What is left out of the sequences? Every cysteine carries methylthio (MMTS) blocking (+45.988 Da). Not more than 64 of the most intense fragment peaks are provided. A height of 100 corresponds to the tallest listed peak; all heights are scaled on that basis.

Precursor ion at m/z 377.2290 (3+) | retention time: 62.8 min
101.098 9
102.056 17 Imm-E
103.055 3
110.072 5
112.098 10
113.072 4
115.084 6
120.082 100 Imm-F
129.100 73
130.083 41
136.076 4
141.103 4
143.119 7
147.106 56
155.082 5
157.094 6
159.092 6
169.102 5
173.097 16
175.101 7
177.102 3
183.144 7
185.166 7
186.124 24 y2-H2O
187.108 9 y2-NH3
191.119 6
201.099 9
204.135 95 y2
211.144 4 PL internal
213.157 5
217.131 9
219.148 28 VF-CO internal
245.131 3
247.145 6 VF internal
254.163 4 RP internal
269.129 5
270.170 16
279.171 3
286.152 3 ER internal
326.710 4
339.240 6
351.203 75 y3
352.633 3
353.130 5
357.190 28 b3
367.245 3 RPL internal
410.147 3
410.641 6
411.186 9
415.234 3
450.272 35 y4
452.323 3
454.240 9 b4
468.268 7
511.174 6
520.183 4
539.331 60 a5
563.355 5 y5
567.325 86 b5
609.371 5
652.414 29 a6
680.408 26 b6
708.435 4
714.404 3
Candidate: AERPLIVFGK, probability 99%
Modifications: none
Elemental formula: C53H88N14O13
Calculated monoisotopic mass: 1128.6655 Da
Explained intensity: 61%
Backbone bonds with an ion: 6 of 9
Observed mass: 1128.665 Da

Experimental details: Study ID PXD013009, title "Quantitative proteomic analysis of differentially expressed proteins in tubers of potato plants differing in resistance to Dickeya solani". Origin (species): Solanum tuberosum. The study compares tuber proteomes of potato cultivars and diploid Solanum hybrid clones that are highly resistant or susceptible to the soft-rot bacterium Dickeya solani. Tubers were wounded and inoculated with bacteria, mock-inoculated with water, or left intact, and sampled 8 hours later for label-free proteomics. Conditions of this sample: material: tuber tissue. Proteins were digested with trypsin. Instrument: Q Exactive.